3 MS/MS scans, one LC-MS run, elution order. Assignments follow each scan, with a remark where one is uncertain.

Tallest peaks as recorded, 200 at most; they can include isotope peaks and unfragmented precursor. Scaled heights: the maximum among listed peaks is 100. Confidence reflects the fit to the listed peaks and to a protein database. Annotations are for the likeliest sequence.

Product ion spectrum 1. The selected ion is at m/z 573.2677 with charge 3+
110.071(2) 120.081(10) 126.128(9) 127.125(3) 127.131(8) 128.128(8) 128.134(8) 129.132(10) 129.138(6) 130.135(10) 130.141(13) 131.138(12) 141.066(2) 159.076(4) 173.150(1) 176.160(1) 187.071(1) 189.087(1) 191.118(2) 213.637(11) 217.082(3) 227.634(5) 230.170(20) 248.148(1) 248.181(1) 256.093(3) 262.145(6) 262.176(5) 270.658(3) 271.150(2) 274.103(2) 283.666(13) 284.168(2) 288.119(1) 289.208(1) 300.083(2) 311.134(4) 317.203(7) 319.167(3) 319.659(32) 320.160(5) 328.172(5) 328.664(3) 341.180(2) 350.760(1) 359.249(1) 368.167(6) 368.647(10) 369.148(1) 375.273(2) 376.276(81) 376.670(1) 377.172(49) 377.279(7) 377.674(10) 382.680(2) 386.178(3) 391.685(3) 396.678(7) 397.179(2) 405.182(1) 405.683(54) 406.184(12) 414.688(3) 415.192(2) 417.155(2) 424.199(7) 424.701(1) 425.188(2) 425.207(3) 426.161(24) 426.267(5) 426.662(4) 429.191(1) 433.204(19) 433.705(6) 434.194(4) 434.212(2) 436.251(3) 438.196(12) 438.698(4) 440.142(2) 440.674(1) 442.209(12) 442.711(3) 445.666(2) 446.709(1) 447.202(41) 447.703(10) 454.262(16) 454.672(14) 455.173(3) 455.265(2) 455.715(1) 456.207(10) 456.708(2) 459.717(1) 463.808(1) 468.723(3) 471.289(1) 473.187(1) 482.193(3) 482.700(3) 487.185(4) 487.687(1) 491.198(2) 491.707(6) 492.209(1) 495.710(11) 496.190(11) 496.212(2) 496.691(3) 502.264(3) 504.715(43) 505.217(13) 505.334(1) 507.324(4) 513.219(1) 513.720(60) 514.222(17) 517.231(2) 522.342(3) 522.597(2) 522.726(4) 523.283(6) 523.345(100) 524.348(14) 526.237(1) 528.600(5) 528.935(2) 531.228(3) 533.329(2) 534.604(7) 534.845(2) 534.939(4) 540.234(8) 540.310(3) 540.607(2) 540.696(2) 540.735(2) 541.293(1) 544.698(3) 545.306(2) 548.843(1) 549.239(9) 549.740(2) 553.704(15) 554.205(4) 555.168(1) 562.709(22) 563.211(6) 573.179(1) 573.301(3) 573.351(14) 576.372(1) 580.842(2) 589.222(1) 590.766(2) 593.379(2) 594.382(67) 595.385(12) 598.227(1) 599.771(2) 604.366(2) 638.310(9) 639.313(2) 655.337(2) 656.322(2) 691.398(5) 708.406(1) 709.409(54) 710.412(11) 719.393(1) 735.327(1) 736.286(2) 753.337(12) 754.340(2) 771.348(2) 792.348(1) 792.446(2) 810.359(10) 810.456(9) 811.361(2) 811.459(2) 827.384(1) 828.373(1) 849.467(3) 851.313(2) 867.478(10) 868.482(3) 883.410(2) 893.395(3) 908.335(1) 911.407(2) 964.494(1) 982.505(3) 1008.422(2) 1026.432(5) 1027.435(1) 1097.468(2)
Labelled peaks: 523.345 y2, 376.276 y1, 594.382 y3, 513.720 b8-98^2, 405.683 b6-18^2, 709.409 y4, 377.172 b5-18^2, 319.659 b4-18^2, 562.709 b8^2, 230.170 tag ion, 514.222 b8-98^2 M+1, 454.262 b2, 553.704 b8-18^2, 524.348 y2 M+1, 130.141 reporter ion, 595.385 y3 M+1, 753.337 b5-18, 406.184 b6-18^2 M+1, 131.138 reporter ion, 496.190 b7-18^2, 710.412 y4 M+1, 456.207 b7-98^2, 129.132 reporter ion, 377.674 b5-18^2 M+1, 120.081 immonium F, 810.359 b6-18, 130.135 reporter ion, 638.310 b4-18, 549.239 b9-98^2, 126.128 reporter ion, 127.131 reporter ion, 128.134 reporter ion, 128.128 reporter ion, 317.203 b1, 377.279 y1 M+1, 563.211 b8^2 M+1, 523.283 b3-18, 129.138 reporter ion, 262.145 b3-18^2, 227.634 b2^2, 262.176 y2^2, 320.160 b4-18^2 M+1, 426.267 a2, 1026.432 b8-98, 691.398 y4-18, 554.205 b8-18^2 M+1, 159.076 int. DA-28, 127.125 reporter ion, 386.178 b5^2, 414.688 b6^2, 849.467 y6-98, 436.251 b2-18, 328.664 b4^2, 496.691 b7-18^2 M+1, 754.340 b5-18 M+1, 456.708 b7-98^2 M+1, 1097.468 b9-98, 811.361 b6-18 M+1, 549.740 b9-98^2 M+1, 110.071 immonium H, 792.446 y5-98, 540.607 prec-98^3, 911.407 b7-98, 455.265 b2 M+1, 771.348 b5, 271.150 b3^2, 656.322 b4, 415.192 b6^2 M+1, 639.313 b4-18 M+1, 359.249 y1-17, 187.071 int. DA, 598.227 b9^2, 1027.435 b8-98 M+1, 576.372 y3-18, 828.373 b6, 589.222 b9-18^2, 289.208 a1, 541.293 b3, 505.334 y2-18, 964.494 y7-98
Best hit: [TMT6plex]-SHSDN[Deamidated]GT[Phospho]DAFK[TMT6plex] [0.90]
Organism: Mus musculus

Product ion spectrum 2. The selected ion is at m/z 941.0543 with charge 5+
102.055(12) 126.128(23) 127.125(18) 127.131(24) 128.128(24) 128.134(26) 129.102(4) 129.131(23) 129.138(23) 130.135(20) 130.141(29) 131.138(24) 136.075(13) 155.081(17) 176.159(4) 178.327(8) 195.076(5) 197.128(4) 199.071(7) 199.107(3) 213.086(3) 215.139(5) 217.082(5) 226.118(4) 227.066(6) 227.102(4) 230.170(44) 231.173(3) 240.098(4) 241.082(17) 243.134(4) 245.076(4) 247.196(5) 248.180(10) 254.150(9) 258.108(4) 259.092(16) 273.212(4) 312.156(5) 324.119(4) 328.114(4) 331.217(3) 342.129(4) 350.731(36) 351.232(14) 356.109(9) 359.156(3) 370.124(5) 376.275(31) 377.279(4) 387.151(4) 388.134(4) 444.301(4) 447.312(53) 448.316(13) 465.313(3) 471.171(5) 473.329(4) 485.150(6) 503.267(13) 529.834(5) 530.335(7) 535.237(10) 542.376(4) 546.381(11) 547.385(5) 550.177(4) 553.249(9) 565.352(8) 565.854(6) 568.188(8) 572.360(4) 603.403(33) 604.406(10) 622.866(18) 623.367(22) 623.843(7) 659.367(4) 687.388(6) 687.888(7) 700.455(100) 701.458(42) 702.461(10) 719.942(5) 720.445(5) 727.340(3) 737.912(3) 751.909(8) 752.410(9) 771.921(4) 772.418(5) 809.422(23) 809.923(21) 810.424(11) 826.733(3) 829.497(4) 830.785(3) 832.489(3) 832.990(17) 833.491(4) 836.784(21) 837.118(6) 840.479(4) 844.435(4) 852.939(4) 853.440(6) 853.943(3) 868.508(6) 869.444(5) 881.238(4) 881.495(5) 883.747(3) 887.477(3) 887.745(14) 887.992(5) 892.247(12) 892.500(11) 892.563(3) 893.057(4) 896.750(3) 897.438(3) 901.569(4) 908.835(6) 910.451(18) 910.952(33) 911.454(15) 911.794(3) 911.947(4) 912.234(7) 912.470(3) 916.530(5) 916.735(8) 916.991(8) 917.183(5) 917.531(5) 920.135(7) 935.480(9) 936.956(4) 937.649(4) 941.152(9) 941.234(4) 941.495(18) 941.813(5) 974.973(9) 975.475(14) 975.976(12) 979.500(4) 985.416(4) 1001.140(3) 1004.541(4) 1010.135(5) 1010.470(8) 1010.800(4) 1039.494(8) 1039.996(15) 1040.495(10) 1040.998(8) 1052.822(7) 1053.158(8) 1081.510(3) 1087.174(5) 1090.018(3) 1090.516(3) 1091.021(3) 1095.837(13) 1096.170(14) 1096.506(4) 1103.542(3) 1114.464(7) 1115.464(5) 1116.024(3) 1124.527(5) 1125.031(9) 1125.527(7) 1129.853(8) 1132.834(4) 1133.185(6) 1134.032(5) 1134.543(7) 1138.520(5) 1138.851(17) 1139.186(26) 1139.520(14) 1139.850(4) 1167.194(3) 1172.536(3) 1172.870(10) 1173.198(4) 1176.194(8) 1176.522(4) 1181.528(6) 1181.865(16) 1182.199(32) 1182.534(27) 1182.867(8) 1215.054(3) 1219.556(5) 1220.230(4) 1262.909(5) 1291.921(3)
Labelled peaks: 700.455 y5, 447.312 y2, 230.170 tag ion, 701.458 y5 M+1, 350.731 y5^2, 910.952 b12^2 M+1, 603.403 y4, 1182.199 b26^3 M+2, 376.275 y1, 130.141 reporter ion, 1182.534 b26^3 M+3, 1139.186 b25^3 M+2, 128.134 reporter ion, 128.128 reporter ion, 131.138 reporter ion, 127.131 reporter ion, 129.131 reporter ion, 129.138 reporter ion, 809.422 b10^2, 126.128 reporter ion, 623.367 b7^2 M+1, 809.923 b10^2 M+1, 130.135 reporter ion, 622.866 b7^2, 910.451 b12^2, 127.125 reporter ion, 1138.851 b25^3 M+1, 1181.865 b26^3 M+1, 1039.996 b14^2 M+1, 911.454 b12^2 M+2, 351.232 y5^2 M+1, 975.475 b13^2 M+1, 1139.520 b25^3 M+3, 448.316 y2 M+1, 136.075 immonium Y, 975.976 b13^2 M+2, 102.055 immonium E, 810.424 b10^2 M+2, 546.381 y3, 702.461 y5 M+2, 604.406 y4 M+1, 1040.495 b14^2 M+2, 1125.031 b16-18^2 M+1, 974.973 b13^2, 254.150 int. PGV, 752.410 b9^2 M+1, 1040.998 b14^2 M+3, 1039.494 b14^2, 751.909 b9^2, 565.352 b6^2, 687.888 b8^2 M+1, 1125.527 b16-18^2 M+2, 530.335 b5^2 M+1, 565.854 b6^2 M+1, 687.388 b8^2, 853.440 b11^2 M+1, 1181.528 b26^3, 1138.520 b25^3, 916.530 y7, 547.385 y3 M+1, 370.124 int. EEE-18, 529.834 b5^2, 1124.527 b16-18^2, 829.497 y6, 852.939 b11^2, 387.151 int. EQE, 444.301 b2, 572.360 b3, 936.956 y15-17^2, 911.947 b12^2 M+3, 388.134 int. EEE, 377.279 y1 M+1, 1215.054 b17^2, 231.173 tag ion M+1, 727.340 int. PERSEQ, 1090.516 b15^2 M+1, 331.217 b1, 1091.021 b15^2 M+2, 853.943 b11^2 M+2, 465.313 b4^2, 1090.018 b15^2, 1081.510 b15-17^2
Best hit: [TMT6plex]-TLQK[TMT6plex]EADEEDSDEETSYPERSEQEEELESEPGVAK[TMT6plex] selected as M+1 [0.95]
Organism: Mus musculus

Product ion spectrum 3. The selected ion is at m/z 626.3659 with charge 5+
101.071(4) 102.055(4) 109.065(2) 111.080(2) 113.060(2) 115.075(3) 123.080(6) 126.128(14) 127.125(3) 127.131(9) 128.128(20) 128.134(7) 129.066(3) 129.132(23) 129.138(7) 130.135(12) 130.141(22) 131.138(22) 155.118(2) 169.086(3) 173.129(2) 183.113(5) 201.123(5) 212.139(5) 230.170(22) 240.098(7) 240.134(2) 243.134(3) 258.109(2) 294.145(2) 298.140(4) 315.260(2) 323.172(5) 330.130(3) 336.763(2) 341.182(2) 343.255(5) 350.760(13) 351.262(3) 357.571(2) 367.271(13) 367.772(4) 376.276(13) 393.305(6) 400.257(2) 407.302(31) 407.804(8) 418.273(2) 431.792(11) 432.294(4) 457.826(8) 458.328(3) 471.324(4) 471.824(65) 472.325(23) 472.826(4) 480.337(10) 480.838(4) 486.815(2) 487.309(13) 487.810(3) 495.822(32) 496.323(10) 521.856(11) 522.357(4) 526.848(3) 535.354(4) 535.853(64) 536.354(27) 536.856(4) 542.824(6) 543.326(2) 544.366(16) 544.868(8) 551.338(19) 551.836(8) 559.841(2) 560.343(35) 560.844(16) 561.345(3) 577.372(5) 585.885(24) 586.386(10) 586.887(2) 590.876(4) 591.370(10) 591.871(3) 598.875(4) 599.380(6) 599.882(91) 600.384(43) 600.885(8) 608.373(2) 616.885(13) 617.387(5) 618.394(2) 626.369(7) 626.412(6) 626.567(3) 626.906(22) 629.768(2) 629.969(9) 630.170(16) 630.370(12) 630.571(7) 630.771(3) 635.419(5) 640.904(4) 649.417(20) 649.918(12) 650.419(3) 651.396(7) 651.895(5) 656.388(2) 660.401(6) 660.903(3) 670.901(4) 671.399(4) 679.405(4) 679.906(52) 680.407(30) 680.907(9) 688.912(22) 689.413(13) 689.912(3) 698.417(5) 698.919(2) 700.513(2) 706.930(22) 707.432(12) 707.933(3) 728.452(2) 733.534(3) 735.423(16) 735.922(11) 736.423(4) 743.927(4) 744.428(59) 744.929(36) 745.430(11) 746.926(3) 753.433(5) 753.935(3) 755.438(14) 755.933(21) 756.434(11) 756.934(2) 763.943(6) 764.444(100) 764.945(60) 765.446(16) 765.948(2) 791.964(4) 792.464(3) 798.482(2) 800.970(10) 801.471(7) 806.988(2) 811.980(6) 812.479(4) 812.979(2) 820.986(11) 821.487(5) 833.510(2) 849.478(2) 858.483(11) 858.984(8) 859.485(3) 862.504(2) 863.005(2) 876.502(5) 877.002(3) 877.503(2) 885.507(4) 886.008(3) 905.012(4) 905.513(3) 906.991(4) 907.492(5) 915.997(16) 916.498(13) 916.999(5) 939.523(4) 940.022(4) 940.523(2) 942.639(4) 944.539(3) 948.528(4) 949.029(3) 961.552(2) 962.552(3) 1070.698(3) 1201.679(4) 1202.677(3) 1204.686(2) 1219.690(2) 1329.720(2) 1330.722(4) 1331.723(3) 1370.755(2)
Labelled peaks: 764.444 b9^2, 599.882 b6^2, 471.824 b4^2, 535.853 b5^2, 764.945 b9^2 M+1, 744.428 y9^2, 679.906 y8^2, 600.384 b6^2 M+1, 744.929 y9^2 M+1, 560.343 y5^2, 495.822 y4^2, 407.302 b3^2, 680.407 y8^2 M+1, 536.354 b5^2 M+1, 472.325 b4^2 M+1, 129.132 reporter ion, 131.138 reporter ion, 230.170 tag ion, 706.930 b8^2, 130.141 reporter ion, 755.933 b9-17^2, 128.128 reporter ion, 649.417 b7^2, 551.338 y5-18^2, 735.423 y9-18^2, 765.446 b9^2 M+2, 915.997 y12^2, 560.844 y5^2 M+1, 126.128 reporter ion, 755.438 b9-18^2, 350.760 b2^2, 616.885 y6^2, 916.498 y12^2 M+1, 367.271 y2^2, 376.276 y1, 487.309 y4-17^2, 130.135 reporter ion, 649.918 b7^2 M+1, 707.432 b8^2 M+1, 756.434 b9-17^2 M+1, 858.483 y11^2, 431.792 y3^2, 735.922 y9-18^2 M+1, 745.430 y9^2 M+2, 820.986 b10^2, 591.370 b6-17^2, 496.323 y4^2 M+1, 800.970 y10^2, 127.131 reporter ion, 680.907 y8^2 M+2, 600.885 b6^2 M+2, 407.804 b3^2 M+1, 551.836 y5-18^2 M+1, 858.984 y11^2 M+1, 626.369 prec^5, 651.396 y7^2, 801.471 y10^2 M+1, 128.134 reporter ion, 129.138 reporter ion, 240.098 int. EQ-18, 811.980 b10-18^2, 821.487 b10^2 M+1, 876.502 b11-18^2, 617.387 y6^2 M+1, 183.113 int. S[Dehydrated]L, 698.417 b8-17^2, 343.255 b1, 907.492 y12-18^2 M+1, 651.895 y7^2 M+1, 916.999 y12^2 M+2, 942.639 b4, 101.071 immonium Q, 102.055 immonium E, 791.964 y10-18^2, 906.991 y12-18^2, 736.423 y9-18^2 M+2, 885.507 b11^2, 670.901 y8-18^2, 939.523 b13-18^2, 432.294 y3^2 M+1, 472.826 b4^2 M+2, 590.876 b6-18^2, 536.856 b5^2 M+2, 812.479 b10-18^2 M+1, 671.399 y8-18^2 M+1, 948.528 b13^2, 940.022 b13-18^2 M+1, 905.012 b12-18^2, 367.772 y2^2 M+1, 640.904 b7-17^2, 351.262 b2^2 M+1, 886.008 b11^2 M+1, 707.933 b8^2 M+2, 792.464 y10-18^2 M+1, 626.567 prec^5 M+1, 905.513 b12-18^2 M+1, 877.002 b11-18^2 M+1, 561.345 y5^2 M+2, 487.810 y4-17^2 M+1, 330.130 int. VDD, 733.534 y2, 243.134 int. LE, 650.419 b7^2 M+2, 526.848 b5-18^2, 949.029 b13^2 M+1, 859.485 y11^2 M+2, 591.871 b6-17^2 M+1, 1070.698 b5, 127.125 reporter ion, 812.979 b10-18^2 M+2, 728.452 int. K[TMT6plex]LEQ, 700.513 b2, 315.260 a1, 765.948 b9^2 M+3, 877.503 b11-18^2 M+2, 849.478 y11-18^2, 240.134 int. GS[Dehydrated]L, 608.373 y6-17^2, 698.919 b8-17^2 M+1, 486.815 y4-18^2, 258.109 int. EQ, 756.934 b9-17^2 M+2, 155.118 int. S[Dehydrated]L-28, 940.523 b13-18^2 M+2
Best hit: [TMT6plex]-IK[TMT6plex]LEQQVDDLEGS[Dehydrated]LEQEK[TMT6plex]K[TMT6plex] [0.45]; [TMT6plex]-IK[TMT6plex]LEQQVDDLE[Dehydrated]GSLEQEK[TMT6plex]K[TMT6plex] [0.35]

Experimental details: Sampled organism(s): Mus musculus. Sample conditions: strain: C57BL/6J; material: quadriceps muscle; extract: TiO2 phosphopeptide enrichment (acetyl-lysine flow-through); sex: male; mixed groups: young, aged, aged + Corylin, pooled reference. Digestion: trypsin. These spectra were measured on Orbitrap Fusion Lumos.